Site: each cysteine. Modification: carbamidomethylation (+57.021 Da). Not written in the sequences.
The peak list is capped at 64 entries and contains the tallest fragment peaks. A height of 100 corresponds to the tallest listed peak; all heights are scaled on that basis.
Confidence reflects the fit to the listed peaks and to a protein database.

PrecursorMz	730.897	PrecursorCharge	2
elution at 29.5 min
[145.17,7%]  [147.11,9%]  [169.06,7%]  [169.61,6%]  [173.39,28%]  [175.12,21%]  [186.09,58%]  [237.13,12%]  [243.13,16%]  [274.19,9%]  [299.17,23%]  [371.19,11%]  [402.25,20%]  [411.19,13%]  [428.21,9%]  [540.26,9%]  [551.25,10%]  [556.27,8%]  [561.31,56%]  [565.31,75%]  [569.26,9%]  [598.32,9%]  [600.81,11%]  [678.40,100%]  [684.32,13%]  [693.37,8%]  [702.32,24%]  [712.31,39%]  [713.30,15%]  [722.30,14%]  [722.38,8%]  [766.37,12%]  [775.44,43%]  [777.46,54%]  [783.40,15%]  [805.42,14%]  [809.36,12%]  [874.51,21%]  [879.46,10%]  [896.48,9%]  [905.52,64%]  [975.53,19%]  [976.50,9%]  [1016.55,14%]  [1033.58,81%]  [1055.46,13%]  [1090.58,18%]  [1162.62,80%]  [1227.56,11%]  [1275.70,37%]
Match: GQLEQQVIYQVR, probability 99%
Molecular formula: C64H105N19O20 | Theoretical neutral mass: 1459.7783 Da | Backbone bonds with an ion: 10 of 11 | Protein: Oxygen sensor protein DosP (dosP, A0A0D8FRP7) | Position in protein: 153-164 | Observed mass: 1459.779 Da
Peak assignments: 678.40 y(5), 1033.58 y(8), 1162.62 y(9), 565.31 y(4), 905.52 y(7), 186.09 b(2), 777.46 y(6), 1275.70 y(10), 299.17 b(3), 175.12 y(1), 402.25 y(3), 783.40 b(7), 1016.55 y(8)-17, 684.32 b(6), 411.19 b(4)-17, 766.37 b(7)-17, 879.46 b(8)-17, 274.19 y(2), 896.48 b(8), 428.21 b(4), 556.27 b(5), 722.38 prec-17^2, 693.37 y(11)-18^2, 169.06 b(2)-17
Likely also present: EIQDTVTIPVM[Oxidation]AK (2+, m/z 730.89): 147.11 y(1), 243.13 b(2), 371.19 b(3), 561.31 y(5), 775.44 y(7), 874.51 y(8), 1090.58 y(10)

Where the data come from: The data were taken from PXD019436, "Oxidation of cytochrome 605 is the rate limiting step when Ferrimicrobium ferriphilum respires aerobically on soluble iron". Material from Ferrimicrobium acidiphilum DSM 19497 was analysed. Sample details: run type: fraction series; strain: DSM 19497; material: cells; fraction: basic reverse phase fraction 07. The enzyme used for digestion was trypsin. Recorded with HCD fragmentation (instrument: Orbitrap Fusion).